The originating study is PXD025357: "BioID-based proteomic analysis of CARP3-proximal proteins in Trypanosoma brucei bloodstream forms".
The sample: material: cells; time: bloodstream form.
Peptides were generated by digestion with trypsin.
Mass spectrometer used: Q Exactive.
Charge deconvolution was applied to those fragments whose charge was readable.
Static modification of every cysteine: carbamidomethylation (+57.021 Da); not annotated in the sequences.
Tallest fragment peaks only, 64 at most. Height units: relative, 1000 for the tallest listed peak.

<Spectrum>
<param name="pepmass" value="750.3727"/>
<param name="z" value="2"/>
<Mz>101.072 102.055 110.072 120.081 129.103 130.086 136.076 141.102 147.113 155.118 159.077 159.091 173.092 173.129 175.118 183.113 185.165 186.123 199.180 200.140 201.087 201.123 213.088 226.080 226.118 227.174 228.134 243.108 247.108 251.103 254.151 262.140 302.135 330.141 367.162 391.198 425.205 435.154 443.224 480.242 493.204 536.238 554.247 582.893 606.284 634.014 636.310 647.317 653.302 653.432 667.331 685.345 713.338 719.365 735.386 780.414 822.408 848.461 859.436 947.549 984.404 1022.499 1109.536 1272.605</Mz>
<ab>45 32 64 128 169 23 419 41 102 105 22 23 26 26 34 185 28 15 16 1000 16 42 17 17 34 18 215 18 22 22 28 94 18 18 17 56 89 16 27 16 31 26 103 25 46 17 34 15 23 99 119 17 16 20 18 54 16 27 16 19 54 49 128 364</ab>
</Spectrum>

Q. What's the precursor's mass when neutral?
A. Result 1498.731 Da; calc: (m/z − 1.00728) × 2.

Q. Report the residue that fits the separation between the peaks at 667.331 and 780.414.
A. They sit 113.083 apart, and that matches leucine or isoleucine (L/I) (residue mass 113.084).

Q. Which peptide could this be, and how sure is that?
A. NIYSNQLIEYDK
How sure: almost certain

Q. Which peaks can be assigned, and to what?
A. immonium Q (101.072), immonium E (102.055), y1-H2O (129.103), y1-NH3 (130.086), immonium Y (136.076), y1 (147.113), int. LI-CO (199.180), a2 (200.140), int. LI (227.174), b2 (228.134), int. NQ (243.108), int. YS (251.103), y2 (262.140), int. SNQ (330.141), b3 (391.198), y3 (425.205), int. SNQL (443.224), int. YSNQ (493.204), y4-H2O (536.238), y4 (554.247), y5 (667.331), y6 (780.414), y10 (1272.605)

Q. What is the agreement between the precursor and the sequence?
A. Expected m/z 750.3725; deviation +0.3 ppm.

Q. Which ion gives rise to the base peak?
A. The ion observed at m/z 200.140 is a2. It represents the first 2 residues (NI), charge 1+, minus CO.